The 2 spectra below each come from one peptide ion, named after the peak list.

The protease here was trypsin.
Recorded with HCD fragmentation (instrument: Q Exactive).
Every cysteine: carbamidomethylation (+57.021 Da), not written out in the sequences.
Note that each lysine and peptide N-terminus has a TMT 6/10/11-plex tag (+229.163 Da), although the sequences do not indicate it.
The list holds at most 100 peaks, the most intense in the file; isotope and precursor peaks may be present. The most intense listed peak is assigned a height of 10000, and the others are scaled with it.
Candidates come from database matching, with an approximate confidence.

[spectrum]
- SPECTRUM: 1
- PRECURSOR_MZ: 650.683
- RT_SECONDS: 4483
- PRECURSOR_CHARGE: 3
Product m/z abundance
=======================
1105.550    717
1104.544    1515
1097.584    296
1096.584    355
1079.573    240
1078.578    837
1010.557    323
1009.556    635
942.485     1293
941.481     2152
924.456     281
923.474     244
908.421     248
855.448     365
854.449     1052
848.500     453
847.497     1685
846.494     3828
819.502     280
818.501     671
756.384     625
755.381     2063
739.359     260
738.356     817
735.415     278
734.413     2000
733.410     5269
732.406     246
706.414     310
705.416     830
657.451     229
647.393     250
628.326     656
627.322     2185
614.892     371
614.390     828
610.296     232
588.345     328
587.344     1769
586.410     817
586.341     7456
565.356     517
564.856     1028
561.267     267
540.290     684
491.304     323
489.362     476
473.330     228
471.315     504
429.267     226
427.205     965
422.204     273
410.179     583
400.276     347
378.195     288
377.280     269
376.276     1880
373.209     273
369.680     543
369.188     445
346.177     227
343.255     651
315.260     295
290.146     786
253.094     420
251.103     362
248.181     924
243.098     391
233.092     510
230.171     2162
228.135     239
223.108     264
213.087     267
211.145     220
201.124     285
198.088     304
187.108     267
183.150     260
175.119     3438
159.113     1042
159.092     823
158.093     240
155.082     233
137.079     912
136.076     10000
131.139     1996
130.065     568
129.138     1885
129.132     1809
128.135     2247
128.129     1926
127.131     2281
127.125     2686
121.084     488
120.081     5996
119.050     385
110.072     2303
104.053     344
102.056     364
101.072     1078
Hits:
  IGADFLYSVQSLHDR | very high
Fragment ions: 175.12 is y1 | 290.15 is y2 | 427.21 is y3 | 540.29 is y4 | 627.32 is y5 | 755.38 is y6 | 378.20 is y6^2 | 854.45 is y7 | 941.48 is y8 | 1104.54 is y9 | 343.26 is b1 | 400.28 is b2 | 471.32 is b3 | 586.34 is b4 | 733.41 is b5 | 846.49 is b6 | 1009.56 is b7 | 1096.58 is b8 | 158.09 is y1-NH3 | 410.18 is y3-NH3 | 610.30 is y5-NH3 | 738.36 is y6-NH3 | 369.19 is y6-H2O^2 | 369.68 is y6-NH3^2 | 923.47 is y8-H2O | 924.46 is y8-NH3 | 1078.58 is b8-H2O | 315.26 is a1 | 705.42 is a5 | 818.50 is a6 | 159.11 is int. SV-CO | 187.11 is int. SV | 201.12 is int. SL | 223.11 is int. YS-CO | 228.14 is int. VQ | 233.09 is int. YS-H2O | 251.10 is int. YS | 253.09 is int. HD | 101.07 is immonium Q | 110.07 is immonium H | 120.08 is immonium F | 136.08 is immonium Y | 230.17 is intact tag | 127.13 is reporter | 127.13 is reporter | 128.13 is reporter | 128.14 is reporter | 129.13 is reporter | 129.14 is reporter | 131.14 is reporter | 121.08 is immonium F+i | 137.08 is immonium Y+i | 587.34 is b4+i | 588.35 is b4+2i | 628.33 is y5+i | 706.41 is a5+i | 734.41 is b5+i | 735.42 is b5+2i | 739.36 is y6-NH3+i | 756.38 is y6+i | 819.50 is a6+i | 847.50 is b6+i | 848.50 is b6+2i | 855.45 is y7+i | 942.49 is y8+i | 1010.56 is b7+i | 1079.57 is b8-H2O+i | 1097.58 is b8+i | 1105.55 is y9+i

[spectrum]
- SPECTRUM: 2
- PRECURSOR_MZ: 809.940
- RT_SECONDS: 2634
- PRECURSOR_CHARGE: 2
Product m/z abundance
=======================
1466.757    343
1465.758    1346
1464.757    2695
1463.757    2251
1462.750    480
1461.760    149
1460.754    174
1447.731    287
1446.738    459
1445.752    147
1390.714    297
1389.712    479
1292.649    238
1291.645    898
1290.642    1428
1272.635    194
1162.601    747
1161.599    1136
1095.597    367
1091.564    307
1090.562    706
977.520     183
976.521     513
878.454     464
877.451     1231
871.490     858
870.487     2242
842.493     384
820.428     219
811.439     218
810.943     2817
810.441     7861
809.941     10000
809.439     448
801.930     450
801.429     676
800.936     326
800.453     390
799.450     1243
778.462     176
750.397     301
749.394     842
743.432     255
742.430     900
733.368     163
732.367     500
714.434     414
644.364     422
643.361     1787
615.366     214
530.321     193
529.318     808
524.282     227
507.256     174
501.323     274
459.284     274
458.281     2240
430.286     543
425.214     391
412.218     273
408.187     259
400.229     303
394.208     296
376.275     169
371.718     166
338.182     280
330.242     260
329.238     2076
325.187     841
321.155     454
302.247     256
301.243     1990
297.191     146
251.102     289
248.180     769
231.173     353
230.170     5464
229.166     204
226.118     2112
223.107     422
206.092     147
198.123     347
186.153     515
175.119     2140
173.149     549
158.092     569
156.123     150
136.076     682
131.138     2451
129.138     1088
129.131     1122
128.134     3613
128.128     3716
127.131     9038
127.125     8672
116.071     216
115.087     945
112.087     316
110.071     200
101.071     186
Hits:
  VEANVGAPQVSYR | very high
Fragment ions: 175.12 is y1 | 338.18 is y2 | 425.21 is y3 | 524.28 is y4 | 749.39 is y6 | 820.43 is y7 | 877.45 is y8 | 976.52 is y9 | 1090.56 is y10 | 1161.60 is y11 | 1290.64 is y12 | 329.24 is b1 | 458.28 is b2 | 529.32 is b3 | 643.36 is b4 | 742.43 is b5 | 799.45 is b6 | 870.49 is b7 | 1095.60 is b9 | 158.09 is y1-NH3 | 321.16 is y2-NH3 | 408.19 is y3-NH3 | 507.26 is y4-NH3 | 732.37 is y6-NH3 | 1272.64 is y12-H2O | 301.24 is a1 | 430.29 is a2 | 501.32 is a3 | 615.37 is a4 | 714.43 is a5 | 842.49 is a7 | 800.94 is p-H2O^2 | 801.43 is p-NH3^2 | 809.94 is p^2 | 198.12 is int. PQ-CO | 223.11 is int. SY-CO | 226.12 is int. PQ | 251.10 is int. SY | 325.19 is int. PQV | 412.22 is int. PQVS | 101.07 is immonium Q | 112.09 is immonium R-NH3 | 136.08 is immonium Y | 230.17 is intact tag | 127.13 is reporter | 127.13 is reporter | 128.13 is reporter | 128.13 is reporter | 129.13 is reporter | 129.14 is reporter | 131.14 is reporter | 231.17 is intact tag+i | 302.25 is a1+i | 330.24 is b1+i | 459.28 is b2+i | 530.32 is b3+i | 644.36 is b4+i | 733.37 is y6-NH3+i | 743.43 is b5+i | 750.40 is y6+i | 800.45 is b6+i | 801.93 is p-NH3^2+i | 810.44 is p^2+i | 810.94 is p^2+2i | 811.44 is p^2+3i | 871.49 is b7+i | 878.45 is y8+i | 977.52 is y9+i | 1091.56 is y10+i | 1162.60 is y11+i | 1291.65 is y12+i | 1292.65 is y12+2i